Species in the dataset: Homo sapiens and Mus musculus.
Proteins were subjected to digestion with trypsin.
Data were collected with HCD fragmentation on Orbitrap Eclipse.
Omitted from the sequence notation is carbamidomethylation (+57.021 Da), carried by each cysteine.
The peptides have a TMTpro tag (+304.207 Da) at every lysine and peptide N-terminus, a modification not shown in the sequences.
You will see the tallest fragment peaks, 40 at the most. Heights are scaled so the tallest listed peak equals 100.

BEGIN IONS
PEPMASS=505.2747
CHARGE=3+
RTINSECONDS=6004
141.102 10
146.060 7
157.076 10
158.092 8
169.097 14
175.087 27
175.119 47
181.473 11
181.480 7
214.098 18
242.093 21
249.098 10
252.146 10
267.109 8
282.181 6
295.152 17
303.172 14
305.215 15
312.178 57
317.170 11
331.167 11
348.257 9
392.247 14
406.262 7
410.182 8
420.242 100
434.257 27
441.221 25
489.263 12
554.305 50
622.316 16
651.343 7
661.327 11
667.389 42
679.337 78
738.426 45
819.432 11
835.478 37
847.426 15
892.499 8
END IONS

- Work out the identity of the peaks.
  420.242 = b1; 679.337 = b3; 312.178 = y2; 554.305 = y4; 175.119 = y1; 738.426 = y6; 667.389 = y5; 835.478 = y7; 441.221 = y3; 295.152 = y2-NH3; 622.316 = b2; 847.426 = b5; 305.215 = whole tag; 392.247 = a1; 169.097 = int PA; 819.432 = a5; 661.327 = b3-H2O; 141.102 = int PA-CO; 249.098 = int EH-H2O; 267.109 = int EH; 892.499 = y8; 158.092 = y1-NH3; 651.343 = a3; 282.181 = int PAL

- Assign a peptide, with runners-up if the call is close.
  1) DW(ox)GPALLEHR, probability 0.90